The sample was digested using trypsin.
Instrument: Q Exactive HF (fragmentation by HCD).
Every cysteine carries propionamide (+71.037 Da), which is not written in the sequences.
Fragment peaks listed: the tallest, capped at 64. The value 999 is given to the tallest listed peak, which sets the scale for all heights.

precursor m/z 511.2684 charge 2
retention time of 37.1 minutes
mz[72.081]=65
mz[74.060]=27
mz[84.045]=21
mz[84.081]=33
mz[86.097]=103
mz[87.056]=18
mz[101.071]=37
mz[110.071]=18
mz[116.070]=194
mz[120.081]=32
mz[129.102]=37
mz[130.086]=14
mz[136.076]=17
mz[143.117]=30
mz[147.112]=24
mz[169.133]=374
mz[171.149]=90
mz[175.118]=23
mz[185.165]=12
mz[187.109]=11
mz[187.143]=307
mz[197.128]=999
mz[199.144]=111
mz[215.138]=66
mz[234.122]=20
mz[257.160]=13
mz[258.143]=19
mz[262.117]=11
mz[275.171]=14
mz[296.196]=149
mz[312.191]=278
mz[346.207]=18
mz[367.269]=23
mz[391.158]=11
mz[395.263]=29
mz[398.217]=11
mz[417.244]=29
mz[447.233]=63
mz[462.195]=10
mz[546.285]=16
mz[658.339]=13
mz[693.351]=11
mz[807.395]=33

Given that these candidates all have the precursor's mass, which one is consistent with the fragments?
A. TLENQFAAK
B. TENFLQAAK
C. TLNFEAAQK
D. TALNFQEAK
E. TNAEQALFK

It is C, TLNFEAAQK. Number of matched b and y ions: 3 for A, 2 for B, 8 for C, 1 for D and 1 for E.

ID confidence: 99%
Interpreted peaks: a1 (74.06); Imm-E-H2O (84.05); Imm-K-NH3 (84.08); Imm-L/I (86.10); Imm-N (87.06); Imm-Q (101.07); Imm-F (120.08); y1-H2O (129.10); y1-NH3 (130.09); y1 (147.11); a2 (187.14); b2-H2O (197.13); b2 (215.14); internal NF-CO (234.12); y2-H2O (257.16); y2-NH3 (258.14); internal NF (262.12); y2 (275.17); y3 (346.21); internal NFE (391.16); y4 (417.24); internal NFEA (462.20); y5 (546.29); y6 (693.35); y7 (807.40)